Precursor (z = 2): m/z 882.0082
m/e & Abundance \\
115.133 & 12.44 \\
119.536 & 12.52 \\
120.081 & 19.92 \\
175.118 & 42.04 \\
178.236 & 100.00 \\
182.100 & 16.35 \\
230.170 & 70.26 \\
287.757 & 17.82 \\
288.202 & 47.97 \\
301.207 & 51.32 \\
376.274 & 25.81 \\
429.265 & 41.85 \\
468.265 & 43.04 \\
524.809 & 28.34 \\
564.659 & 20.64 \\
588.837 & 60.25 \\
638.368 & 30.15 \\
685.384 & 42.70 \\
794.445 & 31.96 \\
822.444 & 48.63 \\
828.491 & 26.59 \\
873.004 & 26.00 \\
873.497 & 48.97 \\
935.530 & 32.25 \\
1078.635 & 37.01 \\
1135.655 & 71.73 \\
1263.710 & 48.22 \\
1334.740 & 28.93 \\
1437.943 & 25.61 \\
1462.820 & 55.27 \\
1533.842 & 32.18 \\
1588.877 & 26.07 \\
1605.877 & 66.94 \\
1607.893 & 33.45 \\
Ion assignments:
ion	m/z
y1+	175.12
tag ion	230.17
y2+	288.20
b1+	301.21
b2+	429.27
b7++	468.27
b8++	524.81
b9++	588.84
b10++	638.37
b5+	685.38
a6+	794.45
b6+	822.44
y7+	828.49
precursor-H2O++	873.00
precursor-NH3++	873.50
b7+	935.53
y9+	1078.64
y10+	1135.66
y11+	1263.71
y12+	1334.74
y13+	1462.82
b13+	1588.88
Assignment: (tmt)-AQAQGHLLQVAELR (0.99)
Precursor mass error: -1.9 ppm
Intensity explained: 71%
Cleavages seen: 12 of 13
Protein match: Aldehyde dehydrogenase domain-containing protein (ALDH16A1, A0ABI7Z6V8)
Measured neutral mass: 1762.002 Da
Residues the ladder does not order: A11-E12

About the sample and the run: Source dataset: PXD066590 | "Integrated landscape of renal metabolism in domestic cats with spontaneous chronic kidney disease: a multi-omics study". Material from Felis catus was analysed. Conditions of this sample: material: kidney cortex. The protein sample was treated with trypsin for digestion. Spectra from Orbitrap Fusion Lumos.